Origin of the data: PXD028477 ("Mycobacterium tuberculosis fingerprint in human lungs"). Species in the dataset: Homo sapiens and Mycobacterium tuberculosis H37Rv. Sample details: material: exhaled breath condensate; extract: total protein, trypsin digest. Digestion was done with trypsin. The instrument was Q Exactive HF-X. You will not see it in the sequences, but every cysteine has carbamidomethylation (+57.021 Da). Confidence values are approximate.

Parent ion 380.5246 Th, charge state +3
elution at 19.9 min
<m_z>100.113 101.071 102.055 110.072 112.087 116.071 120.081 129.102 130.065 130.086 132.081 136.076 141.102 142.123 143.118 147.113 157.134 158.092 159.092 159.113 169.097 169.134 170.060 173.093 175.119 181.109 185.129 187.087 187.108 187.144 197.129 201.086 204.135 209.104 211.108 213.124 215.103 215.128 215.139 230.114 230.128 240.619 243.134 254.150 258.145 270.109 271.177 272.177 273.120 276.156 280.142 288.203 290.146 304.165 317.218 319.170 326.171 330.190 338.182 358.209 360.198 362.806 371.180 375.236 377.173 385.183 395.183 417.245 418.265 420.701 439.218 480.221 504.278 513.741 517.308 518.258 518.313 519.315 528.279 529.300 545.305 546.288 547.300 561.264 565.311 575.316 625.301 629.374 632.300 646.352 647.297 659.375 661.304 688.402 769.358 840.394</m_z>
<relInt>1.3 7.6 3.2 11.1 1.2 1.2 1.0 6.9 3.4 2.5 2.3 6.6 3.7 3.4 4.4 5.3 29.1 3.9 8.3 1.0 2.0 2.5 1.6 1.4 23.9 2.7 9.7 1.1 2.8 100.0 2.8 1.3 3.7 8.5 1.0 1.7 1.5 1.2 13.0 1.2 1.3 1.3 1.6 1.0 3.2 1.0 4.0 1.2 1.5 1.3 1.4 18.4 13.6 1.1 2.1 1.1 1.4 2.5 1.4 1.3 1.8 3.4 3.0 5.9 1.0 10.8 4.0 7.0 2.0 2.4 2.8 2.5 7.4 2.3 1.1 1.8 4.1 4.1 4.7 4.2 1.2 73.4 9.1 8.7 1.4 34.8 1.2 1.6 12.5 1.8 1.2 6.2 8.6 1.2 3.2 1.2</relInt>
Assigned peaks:
- y1, 175.12
- y2, 290.15
- y5, 561.26
- y6, 632.30
- y7, 769.36
- y7++, 385.18
- y8, 840.39
- y8++, 420.70
- y9++, 513.74
- y1-NH3, 158.09
- y2-NH3, 273.12
- a2, 272.18
- imm(H), 110.07
- imm(R-NH3), 112.09
- imm(W), 159.09
Top candidate: IWAHAGVDDR
Estimated confidence: 0.99
Molecular formula: C50H74N16O15
Calculated mass: 1138.5520 Da
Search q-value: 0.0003
Protein's organism: Mycobacterium tuberculosis
Order not shown by the fragments: G6-D8